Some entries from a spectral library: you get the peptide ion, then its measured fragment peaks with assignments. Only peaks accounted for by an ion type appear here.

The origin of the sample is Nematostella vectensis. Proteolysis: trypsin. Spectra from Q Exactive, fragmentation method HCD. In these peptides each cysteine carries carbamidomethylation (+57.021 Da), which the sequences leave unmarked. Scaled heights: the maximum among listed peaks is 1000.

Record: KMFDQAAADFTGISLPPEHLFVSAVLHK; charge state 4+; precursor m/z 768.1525
picco 211.144: 50 [LP internal],
picco 240.134: 32 [GIS-H2O internal],
picco 244.092: 23 [DQ internal],
picco 251.150: 26 [HL internal],
picco 258.108: 27 [AAD internal],
picco 258.145: 35 [GIS internal],
picco 266.161: 45 [y(2)-H2O],
picco 284.171: 70 [y(2)],
picco 298.176: 75 [SLP internal],
picco 308.198: 20 [LPP internal],
picco 324.154: 27 [PPE internal],
picco 397.257: 40 [y(3)],
picco 489.716: 23 [b(9)++],
picco 491.946: 26 [y(13)+++],
picco 522.242: 25 [b(4)],
picco 574.297: 28 [PPEHL internal],
picco 604.772: 22 [b(11)-H2O++],
picco 613.779: 30 [b(11)++],
picco 633.280: 49 [b(5)-NH3],
picco 654.403: 29 [y(6)],
picco 688.889: 58 [y(12)++],
picco 721.336: 55 [b(6)],
picco 728.413: 71 [y(13)-H2O++],
picco 737.414: 1000 [y(13)++],
picco 753.464: 22 [y(7)],
picco 792.366: 67 [b(7)],
picco 837.470: 131 [y(15)++],
picco 846.391: 26 [b(8)-NH3],
picco 863.398: 51 [b(8)],
picco 894.016: 33 [y(16)++],
picco 900.537: 52 [y(8)],
picco 922.526: 105 [y(17)++],
picco 960.474: 30 [b(18)++],
picco 973.047: 34 [y(18)++],
picco 978.428: 185 [b(9)],
picco 1013.624: 26 [y(9)],
picco 1125.502: 73 [b(10)],
picco 1150.684: 24 [y(10)],
picco 1226.552: 32 [b(11)],
picco 1283.571: 116 [b(12)],
picco 1376.771: 53 [y(12)],
picco 1473.820: 83 [y(13)]
Match confidence: 0.99

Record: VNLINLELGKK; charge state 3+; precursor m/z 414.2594
picco 86.097: 1000 [Imm-L/I],
picco 87.056: 63 [Imm-N],
picco 102.055: 85 [Imm-E],
picco 129.102: 347 [y(1)-H2O],
picco 130.086: 72 [y(1)-NH3],
picco 147.113: 171 [y(1)],
picco 186.124: 150 [a(2)],
picco 197.092: 70 [b(2)-NH3],
picco 214.118: 186 [b(2)],
picco 275.207: 46 [y(2)],
picco 299.207: 36 [a(3)],
picco 327.203: 63 [b(3)],
picco 332.229: 103 [y(3)],
picco 341.218: 76 [NLI internal],
picco 357.177: 30 [NLE internal],
picco 445.313: 157 [y(4)],
picco 457.789: 33 [y(8)++],
picco 514.331: 37 [y(9)++],
picco 556.347: 37 [y(5)-H2O],
picco 562.836: 28 [y(10)-NH3++],
picco 574.356: 101 [y(5)],
picco 687.437: 79 [y(6)],
picco 784.456: 40 [y(7)-NH3],
picco 801.482: 221 [y(7)],
picco 914.566: 105 [y(8)]
Match confidence: 0.99

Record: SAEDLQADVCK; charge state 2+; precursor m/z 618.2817
picco 86.097: 274 [Imm-L/I],
picco 101.071: 89 [Imm-Q],
picco 102.055: 229 [Imm-E],
picco 129.102: 564 [y(1)-H2O],
picco 130.086: 102 [y(1)-NH3],
picco 131.082: 1000 [a(2)],
picco 133.043: 29 [Imm-C(cam)],
picco 147.113: 211 [y(1)],
picco 159.076: 958 [b(2)],
picco 173.092: 30 [AE-CO internal],
picco 201.087: 80 [AE internal],
picco 201.123: 59 [DL-CO internal],
picco 227.066: 82 [ED-H2O internal],
picco 229.118: 31 [DL internal],
picco 242.149: 86 [LQ internal],
picco 245.077: 181 [ED internal],
picco 260.106: 83 [VC internal],
picco 288.119: 167 [b(3)],
picco 289.131: 66 [y(2)-H2O],
picco 307.143: 480 [y(2)],
picco 315.129: 26 [QAD internal],
picco 316.115: 123 [AED internal],
picco 357.176: 58 [DLQ internal],
picco 385.135: 96 [b(4)-H2O],
picco 403.146: 245 [b(4)],
picco 406.211: 247 [y(3)],
picco 428.214: 27 [DLQA internal],
picco 488.235: 83 [a(5)],
picco 498.220: 50 [b(5)-H2O],
picco 516.231: 90 [b(5)],
picco 521.239: 240 [y(4)],
picco 592.276: 498 [y(5)],
picco 702.327: 113 [y(6)-H2O],
picco 703.307: 228 [y(6)-NH3],
picco 720.335: 385 [y(6)],
picco 833.415: 323 [y(7)],
picco 948.444: 305 [y(8)],
picco 1059.474: 75 [y(9)-H2O],
picco 1077.485: 181 [y(9)]
Match confidence: 0.99

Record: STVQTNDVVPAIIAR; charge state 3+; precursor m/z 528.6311
picco 175.119: 91 [y(1)],
picco 270.146: 34 [b(3)-H2O],
picco 282.181: 68 [PAI internal],
picco 320.710: 388 [y(6)++],
picco 331.123: 36 [TND internal],
picco 359.239: 62 [y(3)],
picco 459.182: 30 [QTND internal],
picco 472.325: 171 [y(4)],
picco 543.361: 180 [y(5)],
picco 640.414: 1000 [y(6)],
picco 728.325: 28 [b(7)-H2O],
picco 729.313: 29 [b(7)-NH3],
picco 739.481: 69 [y(7)],
picco 746.331: 156 [b(7)]
Match confidence: 0.99

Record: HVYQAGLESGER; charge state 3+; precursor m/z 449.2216
picco 102.055: 698 [Imm-E],
picco 110.072: 964 [Imm-H],
picco 136.076: 624 [Imm-Y],
picco 175.119: 911 [y(1)],
picco 209.139: 247 [a(2)],
picco 237.134: 420 [b(2)],
picco 264.632: 391 [b(4)++],
picco 300.150: 414 [b(5)++],
picco 328.662: 156 [b(6)++],
picco 361.180: 289 [y(3)],
picco 528.255: 330 [b(4)],
picco 559.247: 243 [y(5)-H2O],
picco 577.257: 1000 [y(5)],
picco 656.318: 721 [b(6)],
picco 690.338: 190 [y(6)],
picco 747.362: 720 [y(7)]
Match confidence: 0.99